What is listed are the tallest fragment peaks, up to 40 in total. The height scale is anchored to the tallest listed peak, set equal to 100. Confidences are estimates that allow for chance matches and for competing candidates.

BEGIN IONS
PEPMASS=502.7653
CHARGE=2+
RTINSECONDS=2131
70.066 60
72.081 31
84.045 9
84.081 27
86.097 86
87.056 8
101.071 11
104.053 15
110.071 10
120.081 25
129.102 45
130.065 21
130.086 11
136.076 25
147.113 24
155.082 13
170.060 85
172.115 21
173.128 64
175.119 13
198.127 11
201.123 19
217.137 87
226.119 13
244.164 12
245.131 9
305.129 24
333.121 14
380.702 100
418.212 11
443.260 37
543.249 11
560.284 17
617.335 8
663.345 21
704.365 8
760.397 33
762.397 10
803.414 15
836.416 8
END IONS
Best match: MIPGYPQAK
Conf.: 0.98
Alternative assignments: -
Mods: none | Error: -0.0 ppm | Explained intensity: 60% | Source protein: Anoctamin (ANO10, A0AAA9SX05) | Location: 142-150 | Species: Bos taurus
Fragment assignments:
70.066 → Imm-P
84.045 → Imm-Q-NH3
84.081 → Imm-K-NH3
86.097 → Imm-L/I
101.071 → Imm-Q
104.053 → Imm-M
129.102 → y1-H2O
130.086 → y1-NH3
136.076 → Imm-Y
147.113 → y1
155.082 → int PG
201.123 → y2-NH3
217.137 → a2
226.119 → int PQ
245.131 → b2
380.702 → y7++
443.260 → y4
663.345 → y6
760.397 → y7

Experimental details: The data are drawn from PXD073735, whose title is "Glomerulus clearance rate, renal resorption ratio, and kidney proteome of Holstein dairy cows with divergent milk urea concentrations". The analysed material came from Bos taurus. The sample: strain: German Holstein; material: kidney cortex and medulla; medium: total mixed ration, 15% crude protein. The enzyme used for digestion was trypsin. Instrument = Q Exactive HF.